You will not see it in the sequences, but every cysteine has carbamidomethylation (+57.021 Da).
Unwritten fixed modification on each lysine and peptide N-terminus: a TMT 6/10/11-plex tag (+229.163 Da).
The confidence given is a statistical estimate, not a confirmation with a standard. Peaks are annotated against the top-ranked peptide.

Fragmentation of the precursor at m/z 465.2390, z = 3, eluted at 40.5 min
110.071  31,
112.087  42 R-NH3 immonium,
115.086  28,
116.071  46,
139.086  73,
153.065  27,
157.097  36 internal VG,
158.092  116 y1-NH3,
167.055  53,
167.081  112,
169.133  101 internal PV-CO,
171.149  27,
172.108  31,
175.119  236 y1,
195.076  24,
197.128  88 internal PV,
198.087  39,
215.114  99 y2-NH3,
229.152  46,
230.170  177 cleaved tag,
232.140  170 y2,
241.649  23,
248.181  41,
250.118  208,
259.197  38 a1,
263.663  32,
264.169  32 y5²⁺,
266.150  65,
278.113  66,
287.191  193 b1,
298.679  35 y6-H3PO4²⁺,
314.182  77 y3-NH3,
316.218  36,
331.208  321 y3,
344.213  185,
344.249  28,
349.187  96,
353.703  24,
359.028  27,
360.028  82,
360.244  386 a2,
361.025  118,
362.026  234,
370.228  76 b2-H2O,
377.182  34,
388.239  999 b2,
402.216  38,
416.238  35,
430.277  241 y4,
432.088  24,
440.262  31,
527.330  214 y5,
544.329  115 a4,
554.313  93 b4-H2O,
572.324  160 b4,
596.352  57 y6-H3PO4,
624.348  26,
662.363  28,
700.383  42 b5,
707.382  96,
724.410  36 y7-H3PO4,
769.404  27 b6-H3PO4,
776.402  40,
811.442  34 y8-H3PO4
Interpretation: GTPSQS[Phospho]PVVGR (confidence 99%)
Molecular formula: C53[13C]4H98N16[15N]O21P | Mass error: -1.0 ppm | Matched intensity: 66% | Bonds covered: 9 of 10 | Observed mass: 1392.695 Da | Stretches of unproven order: P3-S4

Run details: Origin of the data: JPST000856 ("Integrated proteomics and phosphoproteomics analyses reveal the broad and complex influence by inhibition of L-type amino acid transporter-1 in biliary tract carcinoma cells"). Sample species: Homo sapiens. The sample: strain: KKU-055; material: biliary tract cancer cells; extract: IMAC phosphopeptide enrichment. Digested with trypsin. Run on Q Exactive.